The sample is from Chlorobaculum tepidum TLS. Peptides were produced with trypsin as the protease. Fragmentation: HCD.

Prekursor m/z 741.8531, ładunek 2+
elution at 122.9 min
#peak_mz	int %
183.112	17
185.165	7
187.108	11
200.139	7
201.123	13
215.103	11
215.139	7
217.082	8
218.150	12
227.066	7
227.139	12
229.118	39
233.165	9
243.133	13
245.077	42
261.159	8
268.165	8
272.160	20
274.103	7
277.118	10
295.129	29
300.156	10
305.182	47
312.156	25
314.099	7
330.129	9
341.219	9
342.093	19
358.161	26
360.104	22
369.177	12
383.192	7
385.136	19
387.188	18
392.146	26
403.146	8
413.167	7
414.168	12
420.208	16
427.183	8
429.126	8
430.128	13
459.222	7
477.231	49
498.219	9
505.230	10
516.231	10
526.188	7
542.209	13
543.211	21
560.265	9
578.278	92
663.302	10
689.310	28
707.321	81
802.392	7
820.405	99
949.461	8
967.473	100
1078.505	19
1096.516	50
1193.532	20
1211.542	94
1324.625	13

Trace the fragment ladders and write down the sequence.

Neutral mass 1481.692 Da (precursor m/z 741.8531, 2+).

y ions: C-terminus first, starting mass water plus a proton (19.018):
y2 218.150: +199.132 = a mass that would fit A + K
y3 305.182: +87.032 = S
y4 420.208: +115.026 = D
y5 477.231: +57.023 = G
y6 578.278: +101.047 = T
y7 707.321: +129.043 = E
y8 820.405: +113.084 = L/I
y9 967.473: +147.068 = F
y10 1096.516: +129.043 = E
y11 1211.542: +115.026 = D
y12 1324.625: +113.083 = L/I
From the last y ion up to MH+: 158.07 = a mass that would fit A + S, or G + T

Series: b; read from: N-terminus; start: a proton (1.007):
b 272.160: +271.153 = a gap (residues unknown)
b 387.188: +115.028 = D
b 516.231: +129.043 = E
b 663.302: +147.071 = F

That gives (158.07 Da)LDEFLETGDS(199.132 Da); these steps do not settle the rest. Mass does not tell L from I, so L stands for either.

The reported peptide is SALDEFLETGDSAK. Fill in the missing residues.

SA weighs 158.069, for the gap of 158.07.
AK weighs 199.132, for the gap of 199.132.
Total: 1481.689 Da calculated, 1481.692 Da from the precursor.

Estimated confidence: 0.99
Fragment matches: 967.473: y9, 820.405: y8, 1211.542: y11, 578.278: y6, 707.321: y7, 1096.516: y10, 477.231: y5, 305.182: y3, 245.077: int. DE, 229.118: int. LD, 689.310: y7-H2O, 392.146: int. DEF, 358.161: int. LDE, 1193.532: y11-H2O, 272.160: b3, 1078.505: y10-H2O, 387.188: b4, 420.208: y4, 201.123: y2-NH3, 1324.625: y12, 243.133: int. LE, 218.150: y2, 369.177: b4-H2O, 300.156: int. ALD, 505.230: int. LDEF, 516.231: b5, 277.118: int. EF, 663.302: b6, 560.265: y6-H2O, 498.219: b5-H2O, 233.165: int. FL-CO, 403.146: int. ETGD, 261.159: int. FL, 949.461: y9-H2O, 217.082: int. DE-CO, 802.392: y8-H2O, 459.222: y5-H2O, 274.103: int. TGD, 215.139: int. LE-CO, 200.139: y2-H2O, 227.066: int. DE-H2O